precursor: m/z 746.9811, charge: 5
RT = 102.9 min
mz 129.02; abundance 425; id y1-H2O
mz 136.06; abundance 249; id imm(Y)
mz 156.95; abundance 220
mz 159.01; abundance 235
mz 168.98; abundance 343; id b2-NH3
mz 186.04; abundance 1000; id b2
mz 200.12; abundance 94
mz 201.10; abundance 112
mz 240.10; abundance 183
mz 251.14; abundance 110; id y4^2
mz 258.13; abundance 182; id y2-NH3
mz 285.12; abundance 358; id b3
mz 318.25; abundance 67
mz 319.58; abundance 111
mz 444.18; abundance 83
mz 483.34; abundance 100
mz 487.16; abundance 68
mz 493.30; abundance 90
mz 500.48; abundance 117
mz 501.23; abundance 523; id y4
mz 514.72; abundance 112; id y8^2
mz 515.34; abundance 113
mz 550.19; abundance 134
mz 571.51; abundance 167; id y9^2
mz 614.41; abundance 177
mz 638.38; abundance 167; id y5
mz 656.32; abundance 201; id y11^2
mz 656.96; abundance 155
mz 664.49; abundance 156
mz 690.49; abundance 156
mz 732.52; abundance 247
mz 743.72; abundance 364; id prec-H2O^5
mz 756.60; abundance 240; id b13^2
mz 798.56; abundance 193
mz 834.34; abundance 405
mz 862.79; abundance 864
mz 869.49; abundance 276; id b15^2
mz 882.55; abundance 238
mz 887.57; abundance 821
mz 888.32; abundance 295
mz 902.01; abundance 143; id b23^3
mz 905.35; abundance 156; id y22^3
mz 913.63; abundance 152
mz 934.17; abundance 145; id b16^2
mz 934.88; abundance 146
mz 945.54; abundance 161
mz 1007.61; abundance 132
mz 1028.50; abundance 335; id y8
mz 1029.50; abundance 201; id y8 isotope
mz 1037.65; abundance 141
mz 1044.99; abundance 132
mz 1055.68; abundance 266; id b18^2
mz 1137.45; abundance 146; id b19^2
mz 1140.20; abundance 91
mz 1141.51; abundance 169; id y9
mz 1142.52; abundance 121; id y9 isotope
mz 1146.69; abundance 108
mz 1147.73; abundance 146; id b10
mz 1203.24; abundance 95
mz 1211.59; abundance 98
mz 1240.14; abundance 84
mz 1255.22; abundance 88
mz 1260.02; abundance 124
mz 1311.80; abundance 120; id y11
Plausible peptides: {"GQVLFDRVCEHLNLLEKDYFGLLFQDHPEQK": "90%"}
Modified residues: none; Monoisotopic mass: 3729.8614 Da; Error: +2.1 ppm; Backbone bonds with an ion: 14 of 30

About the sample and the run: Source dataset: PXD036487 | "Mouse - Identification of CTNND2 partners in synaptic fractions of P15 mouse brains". Sampled organism(s): Mus musculus. Conditions of this sample: strain: Swiss; material: brain synaptic membrane fraction; time: postnatal day 15. The proteins were cleaved with trypsin. Instrument and fragmentation method: Orbitrap Fusion, HCD. MS2 resolution: low (0.5 m/z tolerance).